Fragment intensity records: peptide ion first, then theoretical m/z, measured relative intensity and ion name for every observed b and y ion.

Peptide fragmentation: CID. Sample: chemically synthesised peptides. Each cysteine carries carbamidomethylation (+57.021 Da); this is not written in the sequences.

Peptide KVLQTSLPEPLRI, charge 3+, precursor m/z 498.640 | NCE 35
    228.171:2 [b2]
    249.674:6 [y4^2]
    288.203:2 [y2]
    329.200:2 [b6^2]
    341.255:2 [b3]
    362.721:100 [y6^2]
    385.742:21 [b7^2]
    401.287:2 [y3]
    419.263:7 [y7^2]
    434.269:7 [b8^2]
    462.779:3 [y8^2]
    469.313:3 [b4]
    513.303:2 [y9^2]
    570.361:2 [b5]
    577.332:1 [y10^2]
    603.858:8 [b11^2]
    627.382:4 [y5]
    633.874:2 [y11^2]
    657.393:9 [b6]
    681.909:6 [b12^2]
    683.409:15 [y12^2]
    724.435:38 [y6]
    770.477:54 [b7]
    996.572:2 [b9]

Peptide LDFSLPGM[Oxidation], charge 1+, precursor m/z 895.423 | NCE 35
    320.127:100 [y3]
    463.219:9 [b4]
    576.303:40 [b5]
    673.356:3 [b6]
    730.377:12 [b7]

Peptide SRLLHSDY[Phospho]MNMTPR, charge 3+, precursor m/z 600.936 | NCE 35
    175.119:3 [y1]
    244.140:7 [b2]
    252.634:2 [y4^2]
    272.172:26 [y2]
    304.187:20 [b5^2]
    309.655:1 [y5^2]
    347.703:12 [b6^2]
    357.224:7 [b3]
    373.219:31 [y3]
    375.175:3 [y6^2]
    405.217:41 [b7^2]
    470.309:49 [b4]
    496.690:1 [y7^2]
    504.260:30 [y4]
    526.732:100 [b8^2]
    554.204:7 [y8^2]
    592.252:38 [b9^2]
    607.367:25 [b5]
    618.303:50 [y5]
    649.273:47 [b10^2]
    666.249:16 [y10^2]
    694.399:3 [b6]
    714.794:14 [b11^2]
    722.791:2 [y11^2]
    749.343:23 [y6]
    765.317:7 [b12^2]
    779.333:5 [y12^2]
    809.426:3 [b7]
    992.373:12 [y7]
    1052.456:2 [b8]
    1107.400:6 [y8]
    1183.497:2 [b9]
    1194.432:6 [y9]

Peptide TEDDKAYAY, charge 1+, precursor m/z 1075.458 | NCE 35
    346.124:2 [b3]
    461.151:9 [b4]
    589.246:16 [b5]
    615.314:7 [y5]
    660.284:42 [b6]
    730.341:10 [y6]
    823.347:71 [b7]
    845.368:8 [y7]
    894.384:100 [b8]

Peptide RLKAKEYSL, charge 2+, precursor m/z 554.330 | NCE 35
    219.134:7 [y2]
    270.192:1 [b2]
    299.213:6 [b5^2]
    363.735:5 [b6^2]
    382.197:7 [y3]
    398.287:9 [b3]
    419.737:1 [y7^2]
    445.266:68 [b7^2]
    469.325:8 [b4]
    476.279:8 [y8^2]
    488.782:100 [b8^2]
    511.240:4 [y4]
    597.419:22 [b5]
    639.335:3 [y5]
    710.372:5 [y6]
    726.462:20 [b6]
    889.525:7 [b7]
    951.551:2 [y8]

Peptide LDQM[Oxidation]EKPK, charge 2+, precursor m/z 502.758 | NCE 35
    229.118:6 [b2]
    357.177:4 [b3]
    388.702:100 [y6^2]
    446.216:5 [y7^2]
    776.397:15 [y6]
    858.403:1 [b7]